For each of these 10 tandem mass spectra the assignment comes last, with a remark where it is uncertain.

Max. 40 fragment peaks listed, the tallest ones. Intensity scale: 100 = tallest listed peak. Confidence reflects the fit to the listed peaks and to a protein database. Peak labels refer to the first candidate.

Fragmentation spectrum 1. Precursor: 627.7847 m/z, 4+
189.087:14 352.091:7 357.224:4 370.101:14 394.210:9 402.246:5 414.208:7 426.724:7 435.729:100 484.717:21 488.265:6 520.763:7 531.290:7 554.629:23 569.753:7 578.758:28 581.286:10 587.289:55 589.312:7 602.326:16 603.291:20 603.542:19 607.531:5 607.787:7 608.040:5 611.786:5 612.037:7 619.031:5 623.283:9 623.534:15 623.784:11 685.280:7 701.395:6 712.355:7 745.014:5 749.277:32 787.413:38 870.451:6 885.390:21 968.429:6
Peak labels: no ion series assigned
Top candidate: unassigned
Measured neutral mass: 2507.110 Da

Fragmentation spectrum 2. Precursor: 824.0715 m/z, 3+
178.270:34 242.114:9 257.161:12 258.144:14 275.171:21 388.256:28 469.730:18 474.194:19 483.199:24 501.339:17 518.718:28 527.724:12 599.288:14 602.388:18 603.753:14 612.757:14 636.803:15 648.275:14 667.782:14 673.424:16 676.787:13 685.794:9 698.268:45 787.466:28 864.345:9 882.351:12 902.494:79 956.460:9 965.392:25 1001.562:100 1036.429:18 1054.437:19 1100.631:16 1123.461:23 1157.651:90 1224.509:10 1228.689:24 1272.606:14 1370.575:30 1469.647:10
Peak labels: 275.17 y2 +QK, 388.26 y3 +I, 501.34 y4 +L, 602.39 y5 +T, 673.42 y6 +A, 787.47 y7 +N, 902.49 y8 +D, 1001.56 y9 +V, 1100.63 y10 +V, 1157.65 y11 +G, 1228.69 y12 +A, 698.27 b5, 882.35 b7 +PS, 1054.44 b9 +TA, 527.72 b9(2+), 1370.58 b13, 685.79 b13(2+), 1469.65 b14 +V, 257.16 y2-H2O, 258.14 y2-NH3, 864.35 b7-H2O, 965.39 b8-H2O, 483.20 b8-H2O(2+), 956.46 b9-H3PO4, 1036.43 b9-H2O, 518.72 b9-H2O(2+), 1123.46 b10-H2O, 1224.51 b11-H2O, 612.76 b11-H2O(2+), 648.28 b12-H2O(2+), 1272.61 b13-H3PO4, 636.80 b13-H3PO4(2+), 676.79 b13-H2O(2+)
Top candidate: RIS[+79.9663]TC[+57.0215]PSTASTAGVVDNATLIQK (0.75); RIST[+79.9663]C[+57.0215]PSTASTAGVVDNATLIQK (0.25)
The peaks do not settle the modification site.
Measured neutral mass: 2469.193 Da

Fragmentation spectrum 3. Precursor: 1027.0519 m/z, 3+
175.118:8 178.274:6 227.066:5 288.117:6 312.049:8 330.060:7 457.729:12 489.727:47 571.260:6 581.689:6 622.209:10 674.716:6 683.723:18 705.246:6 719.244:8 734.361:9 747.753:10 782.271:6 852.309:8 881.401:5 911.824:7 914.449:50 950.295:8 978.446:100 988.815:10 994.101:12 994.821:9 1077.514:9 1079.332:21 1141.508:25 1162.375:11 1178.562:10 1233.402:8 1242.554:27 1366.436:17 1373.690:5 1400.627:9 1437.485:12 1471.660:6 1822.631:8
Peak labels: 175.12 y1 +R, 734.36 y6, 881.40 y7 +M[+15.9949], 978.45 y8 +P, 489.73 y8(2+), 1141.51 y9 +Y, 571.26 y9(2+), 1242.55 y10 +T, 1400.63 y12 +SA, 914.45 y8-CH4SO, 457.73 y8-CH4SO(2+), 1077.51 y9-CH4SO, 1178.56 y10-CH4SO, 227.07 b2-H3PO4, 622.21 b5-H3PO4, 950.30 b7-H3PO4, 1079.33 b8-H3PO4, 1366.44 b11-H3PO4, 683.72 b11-H3PO4(2+), 1437.49 b12-H3PO4, 719.24 b12-H3PO4(2+), 747.75 b13-H3PO4(2+), 288.12 internal TAD
Top candidate: [+42.0106]-S[+79.9663]DEEHT[+79.9663]FETADAGSSATYPM[+15.9949]QC[+57.0215]SALR (0.95)
Calculated mass: 3078.1297 Da
Measured neutral mass: 3078.134 Da
Order not shown by the fragments: S1-S14, S15-A16, Q21-L25

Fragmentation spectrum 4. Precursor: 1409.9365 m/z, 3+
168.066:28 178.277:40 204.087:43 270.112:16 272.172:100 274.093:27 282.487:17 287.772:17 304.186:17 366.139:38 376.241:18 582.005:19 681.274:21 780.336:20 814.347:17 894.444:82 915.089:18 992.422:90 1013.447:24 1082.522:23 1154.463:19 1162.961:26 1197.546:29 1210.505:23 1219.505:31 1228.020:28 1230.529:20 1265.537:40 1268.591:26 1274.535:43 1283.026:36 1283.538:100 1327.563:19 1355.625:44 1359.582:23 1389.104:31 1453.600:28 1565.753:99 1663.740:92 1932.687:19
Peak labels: no ion series assigned
Top candidate: none found
Measured neutral mass: 4226.788 Da

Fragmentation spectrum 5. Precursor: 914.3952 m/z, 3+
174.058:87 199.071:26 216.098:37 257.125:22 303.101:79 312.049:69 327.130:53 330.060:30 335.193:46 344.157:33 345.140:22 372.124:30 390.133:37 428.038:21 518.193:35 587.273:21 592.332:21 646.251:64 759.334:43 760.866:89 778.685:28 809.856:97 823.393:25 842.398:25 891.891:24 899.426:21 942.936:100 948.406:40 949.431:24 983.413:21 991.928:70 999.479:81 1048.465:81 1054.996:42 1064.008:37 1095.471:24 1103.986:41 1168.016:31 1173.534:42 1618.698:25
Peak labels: 335.19 y3 +TSK, 592.33 y6 +ASV, 823.39 y8 +AC[+57.0215], 1618.70 y15, 809.86 y15(2+), 948.41 y17(2+) +NY, 991.93 y18(2+) +S, 1048.47 y19(2+) +L, 174.06 b1 +[+42.0106]-M, 303.10 b2 +E, 390.13 b3 +S, 518.19 b4 +Q, 646.25 b5 +Q, 759.33 b6 +L, 949.43 y10-H3PO4, 1173.53 y12-H3PO4, 587.27 y12-H3PO4(2+), 760.87 y15-H3PO4(2+), 842.40 y16-H3PO4(2+), 899.43 y17-H3PO4(2+), 942.94 y18-H3PO4(2+), 983.41 y18-NH3(2+), 999.48 y19-H3PO4(2+), 1103.99 y20-NH3(2+), 1168.02 y21-NH3(2+), 372.12 b3-H2O, 216.10 internal SQ, 257.13 internal QQ, 327.13 internal ESQ-H2O, 344.16 internal SQQ, 345.14 internal ESQ
Top candidate: [+42.0106]-MESQQLSNYPHISHGS[+79.9663]AC[+57.0215]ASVTSK (0.90); [+42.0106]-MESQQLSNYPHIS[+79.9663]HGSAC[+57.0215]ASVTSK (0.10)
The peaks do not settle the modification site.
Calculated mass: 2740.1622 Da
Measured neutral mass: 2740.164 Da
Order not shown by the fragments: N8-Y9, P10-S16, A17-C18, A19-V21, T22-K24

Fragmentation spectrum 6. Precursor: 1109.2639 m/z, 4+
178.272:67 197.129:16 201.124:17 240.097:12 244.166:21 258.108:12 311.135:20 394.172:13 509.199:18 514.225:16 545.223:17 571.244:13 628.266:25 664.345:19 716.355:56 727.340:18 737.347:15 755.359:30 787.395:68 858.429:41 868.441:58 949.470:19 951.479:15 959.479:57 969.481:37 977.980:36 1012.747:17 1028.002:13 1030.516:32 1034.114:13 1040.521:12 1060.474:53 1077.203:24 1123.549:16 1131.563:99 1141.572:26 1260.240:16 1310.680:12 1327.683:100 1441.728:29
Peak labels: no ion series assigned
Top candidate: unknown
Measured neutral mass: 4433.026 Da

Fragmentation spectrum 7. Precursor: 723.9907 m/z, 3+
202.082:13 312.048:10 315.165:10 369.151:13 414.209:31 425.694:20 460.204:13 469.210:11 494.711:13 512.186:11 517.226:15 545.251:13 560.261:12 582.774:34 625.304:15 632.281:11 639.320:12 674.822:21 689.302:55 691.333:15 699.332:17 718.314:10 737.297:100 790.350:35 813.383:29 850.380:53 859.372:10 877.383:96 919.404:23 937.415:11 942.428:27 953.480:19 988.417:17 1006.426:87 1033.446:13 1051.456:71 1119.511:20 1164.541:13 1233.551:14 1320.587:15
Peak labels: 545.25 y5, 632.28 y6 +S, 689.30 y7 +G, 790.35 y8 +T, 877.38 y9 +S, 1006.43 y10 +E, 1119.51 y11 +I, 560.26 y11(2+), 1233.55 y12 +N, 1320.59 y13 +S, 512.19 b4, 737.30 b6 +PQ, 369.15 b6(2+), 850.38 b7 +I, 425.69 b7(2+), 937.42 b8 +S, 469.21 b8(2+), 1051.46 b9 +N, 1164.54 b10 +I, 582.77 b10(2+), 625.30 y7-CH4SO, 813.38 y9-CH4SO, 859.37 y9-H2O, 942.43 y10-CH4SO, 988.42 y10-H2O, 494.71 y10-H2O(2+), 414.21 b4-H3PO4, 639.32 b6-H3PO4, 919.40 b8-H2O, 460.20 b8-H2O(2+), 953.48 b9-H3PO4, 1033.45 b9-H2O, 517.23 b9-H2O(2+), 691.33 precursor-H3PO4(3+), 718.31 precursor-NH3(3+), 202.08 internal SN, 315.17 internal ISN
Top candidate: RSST[+79.9663]PQISNIESTGSGGM[+15.9949]HK (0.35); RS[+79.9663]STPQISNIESTGSGGM[+15.9949]HK (0.30); RSS[+79.9663]TPQISNIESTGSGGM[+15.9949]HK (0.30)
The peaks do not settle the modification site.
Measured neutral mass: 2168.950 Da

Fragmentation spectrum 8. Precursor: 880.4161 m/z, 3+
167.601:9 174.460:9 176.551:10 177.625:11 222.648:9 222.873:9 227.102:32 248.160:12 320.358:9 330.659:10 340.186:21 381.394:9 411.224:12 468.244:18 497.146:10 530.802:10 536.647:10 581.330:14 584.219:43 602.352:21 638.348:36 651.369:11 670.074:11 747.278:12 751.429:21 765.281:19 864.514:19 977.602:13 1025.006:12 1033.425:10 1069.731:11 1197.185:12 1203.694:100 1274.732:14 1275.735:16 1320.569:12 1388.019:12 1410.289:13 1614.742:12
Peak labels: 248.16 y2 +TK, 411.22 y3 +Y, 468.24 y4 +G, 581.33 y5 +L, 638.35 y6 +G, 751.43 y7 +L, 864.51 y8 +L, 977.60 y9 +L, 1203.69 y11 +PE, 602.35 y11(2+), 1274.73 y12 +A, 765.28 b7-H3PO4, 227.10 internal PE, 340.19 internal PEL, 1275.74 y12+i
Top candidate: TDTFC[+57.0215]GT[+79.9663]PEYLAPELLLGLGYTK (0.60); T[+79.9663]DTFC[+57.0215]GTPEYLAPELLLGLGYTK (0.20); TDT[+79.9663]FC[+57.0215]GTPEYLAPELLLGLGYTK (0.15)
The peaks do not settle the modification site.
Measured neutral mass: 2638.226 Da

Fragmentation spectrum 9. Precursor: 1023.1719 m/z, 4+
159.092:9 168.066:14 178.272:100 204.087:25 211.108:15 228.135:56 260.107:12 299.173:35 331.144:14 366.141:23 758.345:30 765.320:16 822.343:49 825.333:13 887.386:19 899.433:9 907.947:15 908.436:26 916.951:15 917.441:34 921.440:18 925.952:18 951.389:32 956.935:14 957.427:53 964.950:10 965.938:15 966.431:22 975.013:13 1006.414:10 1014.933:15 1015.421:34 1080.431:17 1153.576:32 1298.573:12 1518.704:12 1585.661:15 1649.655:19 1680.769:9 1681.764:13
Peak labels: no ion series assigned
Top candidate: not identified
Measured neutral mass: 4088.658 Da

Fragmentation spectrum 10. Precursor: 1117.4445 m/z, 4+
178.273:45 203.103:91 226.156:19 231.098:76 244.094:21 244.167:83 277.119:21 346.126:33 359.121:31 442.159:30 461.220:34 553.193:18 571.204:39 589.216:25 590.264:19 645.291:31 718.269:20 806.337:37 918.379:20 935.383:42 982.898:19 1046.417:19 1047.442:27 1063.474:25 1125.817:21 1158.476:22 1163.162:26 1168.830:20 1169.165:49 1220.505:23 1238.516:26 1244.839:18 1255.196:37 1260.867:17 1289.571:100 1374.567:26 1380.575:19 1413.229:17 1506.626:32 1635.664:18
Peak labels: no ion series assigned
Top candidate: no reliable match
Measured neutral mass: 4465.749 Da

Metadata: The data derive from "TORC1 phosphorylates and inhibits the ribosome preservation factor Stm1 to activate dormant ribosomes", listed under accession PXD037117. Species in the dataset: Saccharomyces cerevisiae and Homo sapiens. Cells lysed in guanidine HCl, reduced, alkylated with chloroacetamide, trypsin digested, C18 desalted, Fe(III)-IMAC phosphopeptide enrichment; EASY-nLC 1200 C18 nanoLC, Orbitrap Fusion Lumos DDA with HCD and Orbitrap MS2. Acquired on Orbitrap Fusion Lumos.